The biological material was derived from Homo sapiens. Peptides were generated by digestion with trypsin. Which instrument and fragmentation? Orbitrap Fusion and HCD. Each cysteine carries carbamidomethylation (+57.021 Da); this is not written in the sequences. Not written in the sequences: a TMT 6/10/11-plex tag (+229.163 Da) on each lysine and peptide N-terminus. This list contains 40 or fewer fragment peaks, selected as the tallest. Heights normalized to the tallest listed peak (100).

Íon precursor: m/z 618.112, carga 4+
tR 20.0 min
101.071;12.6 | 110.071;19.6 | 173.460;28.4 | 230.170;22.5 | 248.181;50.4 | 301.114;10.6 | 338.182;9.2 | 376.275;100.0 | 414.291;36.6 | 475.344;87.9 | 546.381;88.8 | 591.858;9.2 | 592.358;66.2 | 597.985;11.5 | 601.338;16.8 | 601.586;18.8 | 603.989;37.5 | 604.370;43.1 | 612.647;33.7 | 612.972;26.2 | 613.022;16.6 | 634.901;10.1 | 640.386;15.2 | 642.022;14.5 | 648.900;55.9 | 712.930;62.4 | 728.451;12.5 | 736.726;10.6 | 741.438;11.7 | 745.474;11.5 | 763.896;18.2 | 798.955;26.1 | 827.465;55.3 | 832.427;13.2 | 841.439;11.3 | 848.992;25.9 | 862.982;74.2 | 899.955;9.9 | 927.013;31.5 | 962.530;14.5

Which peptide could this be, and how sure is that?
{"AIPEGEKIQGDGAQAAVK": "confident, 99%"}

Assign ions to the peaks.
{"y1": 376.28, "y2": 475.34, "y3": 546.38, "y5": 745.47, "b2": 414.29, "b4": 640.39, "b7++": 592.36, "b8++": 648.90, "b9++": 712.93, "b10++": 741.44, "b11++": 798.96, "b12++": 827.47, "b13++": 862.98, "b14++": 927.01, "b15++": 962.53, "y5-NH3": 728.45, "QGD internal": 301.11, "imm(Q)": 101.07, "tag ion": 230.17}